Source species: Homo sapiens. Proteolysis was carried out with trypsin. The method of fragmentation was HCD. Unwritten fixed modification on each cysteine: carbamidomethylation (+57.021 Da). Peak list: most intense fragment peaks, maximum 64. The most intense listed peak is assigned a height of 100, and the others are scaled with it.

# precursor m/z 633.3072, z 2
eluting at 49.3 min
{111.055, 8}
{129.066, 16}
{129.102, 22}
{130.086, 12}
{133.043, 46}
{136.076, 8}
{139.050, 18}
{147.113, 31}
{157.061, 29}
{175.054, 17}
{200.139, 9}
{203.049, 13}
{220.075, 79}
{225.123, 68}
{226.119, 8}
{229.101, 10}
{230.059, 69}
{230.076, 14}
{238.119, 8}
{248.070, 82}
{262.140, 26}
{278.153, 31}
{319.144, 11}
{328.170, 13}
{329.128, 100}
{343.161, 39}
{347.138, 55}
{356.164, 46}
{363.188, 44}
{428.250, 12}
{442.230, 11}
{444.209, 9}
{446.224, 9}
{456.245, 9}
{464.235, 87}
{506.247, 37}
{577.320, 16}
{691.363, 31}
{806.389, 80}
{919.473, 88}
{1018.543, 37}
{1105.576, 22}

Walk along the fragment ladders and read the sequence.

Taking the precursor at m/z 633.3072 with its charge of 2+, we get a neutral mass of 1264.600 Da.

y series, read from the C-terminus, starting from water plus a proton (19.018):
y1 147.113: +128.095 = K
y2 262.140: +115.027 = D
y3 363.188: +101.048 = T
y4 464.235: +101.047 = T
y5 577.320: +113.085 = L/I
y6 691.363: +114.043 = N
y7 806.389: +115.026 = D
y8 919.473: +113.084 = L/I
y9 1018.543: +99.070 = V
y10 1105.576: +87.033 = S
End of the y ladder to MH+: 160.03 = C(+57.02)

Beginning at a proton (1.007), read the b ions from the N-terminus:
b2 248.070: +247.063 = a gap that fits C(+57.02) + S (order open)
b3 347.138: +99.068 = V

The peptide assignment is CSVLDNITTDK, for which the calculated mass is 1264.597 Da. The steps do not tell L from I, so the letters chosen there are not shown by the ladders.

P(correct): 0.99
Peak annotations: 129.102 = y1-H2O; 130.086 = y1-NH3; 133.043 = a1; 147.113 = y1; 220.075 = a2; 230.059 = b2-H2O; 230.076 = DN internal; 248.070 = b2; 262.140 = y2; 319.144 = a3; 329.128 = b3-H2O; 343.161 = LDN internal; 347.138 = b3; 363.188 = y3; 442.230 = VLDN internal; 444.209 = DNIT internal; 446.224 = y4-H2O; 456.245 = LDNI internal; 464.235 = y4; 577.320 = y5; 691.363 = y6; 806.389 = y7; 919.473 = y8; 1018.543 = y9; 1105.576 = y10